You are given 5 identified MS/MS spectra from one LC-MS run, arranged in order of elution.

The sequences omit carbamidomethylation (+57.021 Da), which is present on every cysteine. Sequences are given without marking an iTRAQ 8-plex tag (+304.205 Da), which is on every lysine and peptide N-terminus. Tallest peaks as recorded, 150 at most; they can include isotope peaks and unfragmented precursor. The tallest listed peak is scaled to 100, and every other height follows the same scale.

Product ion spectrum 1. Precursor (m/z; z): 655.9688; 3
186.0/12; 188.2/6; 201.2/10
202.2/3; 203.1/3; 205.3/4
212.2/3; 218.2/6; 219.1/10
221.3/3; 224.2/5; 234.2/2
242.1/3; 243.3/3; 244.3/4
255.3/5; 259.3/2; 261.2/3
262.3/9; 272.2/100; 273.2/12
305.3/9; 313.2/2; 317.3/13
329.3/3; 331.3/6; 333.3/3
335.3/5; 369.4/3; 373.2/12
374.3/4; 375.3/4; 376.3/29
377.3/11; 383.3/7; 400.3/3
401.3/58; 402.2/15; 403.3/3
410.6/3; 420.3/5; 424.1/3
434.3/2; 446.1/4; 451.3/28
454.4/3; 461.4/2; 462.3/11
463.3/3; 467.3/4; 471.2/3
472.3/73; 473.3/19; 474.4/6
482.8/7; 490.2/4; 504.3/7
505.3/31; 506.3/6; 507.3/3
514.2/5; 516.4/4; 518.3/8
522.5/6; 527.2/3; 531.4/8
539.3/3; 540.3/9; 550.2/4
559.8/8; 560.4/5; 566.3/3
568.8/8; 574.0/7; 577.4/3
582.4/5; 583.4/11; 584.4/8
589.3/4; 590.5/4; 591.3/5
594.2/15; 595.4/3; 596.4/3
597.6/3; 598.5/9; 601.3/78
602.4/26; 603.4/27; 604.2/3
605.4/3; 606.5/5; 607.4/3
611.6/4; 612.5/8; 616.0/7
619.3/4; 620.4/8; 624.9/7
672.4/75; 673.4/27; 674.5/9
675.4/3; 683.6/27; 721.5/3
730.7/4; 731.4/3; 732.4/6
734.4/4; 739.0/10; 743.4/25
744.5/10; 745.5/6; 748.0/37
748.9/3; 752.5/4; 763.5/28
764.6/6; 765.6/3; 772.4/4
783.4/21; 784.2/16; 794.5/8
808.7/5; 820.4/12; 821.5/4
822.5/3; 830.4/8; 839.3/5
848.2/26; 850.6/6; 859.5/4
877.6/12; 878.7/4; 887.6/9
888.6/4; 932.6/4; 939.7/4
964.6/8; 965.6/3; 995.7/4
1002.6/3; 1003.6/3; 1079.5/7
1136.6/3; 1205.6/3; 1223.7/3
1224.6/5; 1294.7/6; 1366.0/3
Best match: AEEEGGSDGSAAEAEPR, probability 99%
Annotated peaks: 272.2: y2 | 401.3: y3 | 201.2: y3++ | 472.3: y4 | 601.3: y5 | 672.4: y6 | 743.4: y7 | 830.4: y8 | 1002.6: y10 | 376.3: b1 | 505.3: b2 | 763.5: b4 | 820.4: b5 | 964.6: b7 | 1079.5: b8 | 540.3: b8++ | 1136.6: b9 | 1294.7: b11 | 683.6: b12++ | 748.0: b13++ | 783.4: b14++ | 848.2: b15++ | 583.4: y5-H2O | 603.4: b10-H2O++ | 739.0: b13-H2O++ | 887.6: b16-H2O++ or y9 | 402.2: y3 isotope | 473.3: y4 isotope | 506.3: b2 isotope | 673.4: y6 isotope | 744.5: y7 isotope | 764.6: b4 isotope | 821.5: b5 isotope | 965.6: b7 isotope

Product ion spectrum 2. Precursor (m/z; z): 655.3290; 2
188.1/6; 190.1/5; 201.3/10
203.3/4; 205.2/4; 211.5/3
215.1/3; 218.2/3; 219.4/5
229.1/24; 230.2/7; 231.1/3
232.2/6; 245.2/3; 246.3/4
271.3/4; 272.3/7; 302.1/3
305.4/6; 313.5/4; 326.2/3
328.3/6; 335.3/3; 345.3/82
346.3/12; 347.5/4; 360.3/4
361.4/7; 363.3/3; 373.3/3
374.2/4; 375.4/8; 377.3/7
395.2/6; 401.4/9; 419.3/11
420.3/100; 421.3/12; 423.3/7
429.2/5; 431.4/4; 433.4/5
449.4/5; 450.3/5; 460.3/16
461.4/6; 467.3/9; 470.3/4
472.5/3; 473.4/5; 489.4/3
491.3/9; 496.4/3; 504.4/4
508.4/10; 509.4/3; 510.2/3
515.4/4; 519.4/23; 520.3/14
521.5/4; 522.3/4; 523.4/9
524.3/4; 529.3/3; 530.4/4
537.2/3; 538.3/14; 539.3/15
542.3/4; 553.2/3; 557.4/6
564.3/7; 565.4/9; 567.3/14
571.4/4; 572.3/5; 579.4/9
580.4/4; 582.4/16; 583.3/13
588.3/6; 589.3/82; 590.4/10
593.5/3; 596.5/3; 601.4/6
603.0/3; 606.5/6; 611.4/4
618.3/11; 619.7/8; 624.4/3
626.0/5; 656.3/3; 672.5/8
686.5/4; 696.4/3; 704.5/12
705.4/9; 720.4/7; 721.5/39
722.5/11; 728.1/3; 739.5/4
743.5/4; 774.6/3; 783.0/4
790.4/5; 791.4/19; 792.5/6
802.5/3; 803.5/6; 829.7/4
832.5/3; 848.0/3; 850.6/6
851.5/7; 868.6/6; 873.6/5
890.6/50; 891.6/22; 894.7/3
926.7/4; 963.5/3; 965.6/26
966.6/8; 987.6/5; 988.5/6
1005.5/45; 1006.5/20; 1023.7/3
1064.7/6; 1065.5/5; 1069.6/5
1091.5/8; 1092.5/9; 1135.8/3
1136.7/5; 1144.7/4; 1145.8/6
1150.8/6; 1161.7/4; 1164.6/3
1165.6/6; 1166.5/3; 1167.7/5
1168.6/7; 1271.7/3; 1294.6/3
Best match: DVSDEDVAR, probability 99%
Annotated peaks: 246.3: y2 | 345.3: y3 | 460.3: y4 | 589.3: y5 | 704.5: y6 | 791.4: y7 | 890.6: y8 | 420.3: b1 | 519.4: b2 | 721.5: b4 | 850.6: b5 | 965.6: b6 | 1064.7: b7 | 229.1: y2-NH3 | 328.3: y3-NH3 | 571.4: y5-H2O | 588.3: b3-H2O | 832.5: b5-H2O | 491.3: a2 | 421.3: b1 isotope | 461.4: y4 isotope | 590.4: y5 isotope | 722.5: b4 isotope | 792.5: y7 isotope | 891.6: y8 isotope | 966.6: b6 isotope | 1065.5: b7 isotope

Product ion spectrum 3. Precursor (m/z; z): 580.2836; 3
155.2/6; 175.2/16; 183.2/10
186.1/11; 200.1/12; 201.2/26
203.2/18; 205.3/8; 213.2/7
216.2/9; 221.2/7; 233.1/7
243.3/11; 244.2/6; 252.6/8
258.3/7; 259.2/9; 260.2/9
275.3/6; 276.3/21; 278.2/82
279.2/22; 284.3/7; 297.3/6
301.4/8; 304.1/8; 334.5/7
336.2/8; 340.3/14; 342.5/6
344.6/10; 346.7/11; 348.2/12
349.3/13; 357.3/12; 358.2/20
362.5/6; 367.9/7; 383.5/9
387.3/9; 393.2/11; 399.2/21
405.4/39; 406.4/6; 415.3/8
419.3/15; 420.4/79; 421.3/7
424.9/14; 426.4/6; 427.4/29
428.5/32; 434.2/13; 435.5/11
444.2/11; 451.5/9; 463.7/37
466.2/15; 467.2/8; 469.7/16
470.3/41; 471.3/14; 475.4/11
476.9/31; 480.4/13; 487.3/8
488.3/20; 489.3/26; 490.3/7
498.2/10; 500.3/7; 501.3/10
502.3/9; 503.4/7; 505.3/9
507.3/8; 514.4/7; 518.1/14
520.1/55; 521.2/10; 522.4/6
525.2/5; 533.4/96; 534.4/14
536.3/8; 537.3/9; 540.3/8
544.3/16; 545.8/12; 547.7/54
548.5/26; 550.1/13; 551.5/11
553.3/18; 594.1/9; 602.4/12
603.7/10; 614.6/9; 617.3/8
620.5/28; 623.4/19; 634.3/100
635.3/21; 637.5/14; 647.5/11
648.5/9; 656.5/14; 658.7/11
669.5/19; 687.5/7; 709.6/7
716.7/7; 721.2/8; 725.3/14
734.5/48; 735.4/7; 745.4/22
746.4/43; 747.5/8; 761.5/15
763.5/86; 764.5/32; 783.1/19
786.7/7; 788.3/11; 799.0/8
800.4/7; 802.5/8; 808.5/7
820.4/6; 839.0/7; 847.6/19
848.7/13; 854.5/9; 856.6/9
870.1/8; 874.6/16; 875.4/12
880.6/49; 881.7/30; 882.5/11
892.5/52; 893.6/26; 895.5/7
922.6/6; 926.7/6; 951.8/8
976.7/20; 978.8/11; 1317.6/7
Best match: DISNLEENDETR, probability 99%
Annotated peaks: 175.2: y1 | 276.3: y2 | 405.4: y3 | 634.3: y5 | 763.5: y6 | 892.5: y7 | 420.4: b1 | 533.4: b2 | 620.5: b3 | 734.5: b4 | 847.6: b5 | 976.7: b6 | 553.3: b7++ | 783.1: b11++ | 258.3: y2-H2O | 387.3: y3-H2O | 602.4: b3-H2O | 406.4: y3 isotope | 421.3: b1 isotope | 534.4: b2 isotope | 635.3: y5 isotope | 735.4: b4 isotope | 764.5: y6 isotope | 848.7: b5 isotope | 893.6: y7 isotope

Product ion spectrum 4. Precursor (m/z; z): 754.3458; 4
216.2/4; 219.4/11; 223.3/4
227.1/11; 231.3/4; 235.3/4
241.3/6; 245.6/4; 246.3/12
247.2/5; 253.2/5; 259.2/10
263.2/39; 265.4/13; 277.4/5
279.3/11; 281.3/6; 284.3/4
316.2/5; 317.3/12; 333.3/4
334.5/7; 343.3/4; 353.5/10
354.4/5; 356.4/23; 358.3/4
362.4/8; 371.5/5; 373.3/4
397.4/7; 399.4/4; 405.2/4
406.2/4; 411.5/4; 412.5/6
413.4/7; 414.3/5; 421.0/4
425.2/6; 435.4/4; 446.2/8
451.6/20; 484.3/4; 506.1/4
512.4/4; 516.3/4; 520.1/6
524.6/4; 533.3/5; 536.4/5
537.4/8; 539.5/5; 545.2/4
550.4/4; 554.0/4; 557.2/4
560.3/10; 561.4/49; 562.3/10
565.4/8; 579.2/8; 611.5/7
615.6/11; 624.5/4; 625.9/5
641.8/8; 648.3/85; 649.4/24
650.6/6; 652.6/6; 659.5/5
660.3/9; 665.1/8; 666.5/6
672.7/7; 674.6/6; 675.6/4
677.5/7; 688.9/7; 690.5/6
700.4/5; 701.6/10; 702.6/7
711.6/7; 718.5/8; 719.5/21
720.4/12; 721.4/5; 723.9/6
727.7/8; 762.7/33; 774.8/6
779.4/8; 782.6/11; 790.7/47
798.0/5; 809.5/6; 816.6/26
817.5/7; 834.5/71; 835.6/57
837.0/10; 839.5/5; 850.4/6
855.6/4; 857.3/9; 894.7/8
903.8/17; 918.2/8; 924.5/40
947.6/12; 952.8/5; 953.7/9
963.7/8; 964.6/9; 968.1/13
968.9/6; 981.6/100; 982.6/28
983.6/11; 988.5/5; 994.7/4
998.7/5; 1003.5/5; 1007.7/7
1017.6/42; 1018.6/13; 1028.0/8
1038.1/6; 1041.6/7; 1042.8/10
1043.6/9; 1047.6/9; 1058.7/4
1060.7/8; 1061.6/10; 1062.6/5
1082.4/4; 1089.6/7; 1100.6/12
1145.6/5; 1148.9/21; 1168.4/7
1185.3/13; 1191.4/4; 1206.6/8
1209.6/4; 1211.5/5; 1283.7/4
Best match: GRDNFPGPDDFGPEEVFDASDEAAR, probability 99%
Annotated peaks: 246.3: y2 | 317.3: y3 | 561.4: y5 | 648.3: y6 | 834.5: y8 | 981.6: y9 | 1209.6: y11 | 362.4: b1 | 790.7: b12++ | 903.8: b14++ | 968.1: b15++ | 1017.6: b16++ | 1148.9: b18++ | 719.5: y7 or a4 | 562.3: y5 isotope | 649.4: y6 isotope | 982.6: y9 isotope

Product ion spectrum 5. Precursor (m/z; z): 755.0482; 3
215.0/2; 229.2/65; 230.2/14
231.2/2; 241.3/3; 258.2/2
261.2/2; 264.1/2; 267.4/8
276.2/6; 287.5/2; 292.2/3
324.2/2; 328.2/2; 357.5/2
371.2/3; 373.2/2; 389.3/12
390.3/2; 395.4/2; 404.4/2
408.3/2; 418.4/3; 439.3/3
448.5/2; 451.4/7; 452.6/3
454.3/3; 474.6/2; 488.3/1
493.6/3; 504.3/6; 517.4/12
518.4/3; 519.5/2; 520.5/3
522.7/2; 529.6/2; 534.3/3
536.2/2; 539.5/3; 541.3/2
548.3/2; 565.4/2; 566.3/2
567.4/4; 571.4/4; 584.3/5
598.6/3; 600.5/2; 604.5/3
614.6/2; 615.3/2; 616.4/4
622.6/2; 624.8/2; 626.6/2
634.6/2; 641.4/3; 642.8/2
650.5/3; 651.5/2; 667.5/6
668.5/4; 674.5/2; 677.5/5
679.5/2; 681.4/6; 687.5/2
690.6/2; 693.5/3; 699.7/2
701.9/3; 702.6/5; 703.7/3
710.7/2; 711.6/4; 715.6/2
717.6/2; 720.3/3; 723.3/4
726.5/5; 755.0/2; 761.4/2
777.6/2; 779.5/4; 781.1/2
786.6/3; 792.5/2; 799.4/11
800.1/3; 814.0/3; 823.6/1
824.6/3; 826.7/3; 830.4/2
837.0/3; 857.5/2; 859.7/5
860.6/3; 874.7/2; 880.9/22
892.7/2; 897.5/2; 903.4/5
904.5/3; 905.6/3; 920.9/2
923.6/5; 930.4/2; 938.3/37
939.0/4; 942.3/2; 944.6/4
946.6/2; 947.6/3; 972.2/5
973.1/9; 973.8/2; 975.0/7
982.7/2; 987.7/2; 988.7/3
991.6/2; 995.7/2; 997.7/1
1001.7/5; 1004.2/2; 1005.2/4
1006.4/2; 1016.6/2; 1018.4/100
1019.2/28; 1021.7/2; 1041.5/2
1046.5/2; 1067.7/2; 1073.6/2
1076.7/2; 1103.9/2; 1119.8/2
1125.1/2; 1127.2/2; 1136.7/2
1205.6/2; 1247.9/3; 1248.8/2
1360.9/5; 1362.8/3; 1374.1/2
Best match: IVSVGDDQEIHVYDCPI, probability 98%
Annotated peaks: 229.2: y2 | 389.3: y3 | 504.3: y4 | 667.5: y5 | 903.4: y7 | 1016.6: y8 | 418.4: b1 | 517.4: b2 | 604.5: b3 | 1360.9: b10 | 799.4: b12++ | 880.9: b13++ | 938.3: b14++ | 1018.4: b15++ | 390.3: y3 isotope | 518.4: b2 isotope | 904.5: y7 isotope

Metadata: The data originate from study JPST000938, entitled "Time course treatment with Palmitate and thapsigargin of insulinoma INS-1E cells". Derived from Rattus rattus. Sample conditions: material: INS-1E insulinoma cells; strain: INS-1E. Digestion of the proteins employed trypsin. The peptide ions were fragmented by CID; the mass spectrometer was LTQ Orbitrap Velos. Fragment masses are of low resolution, good to about 0.5 m/z.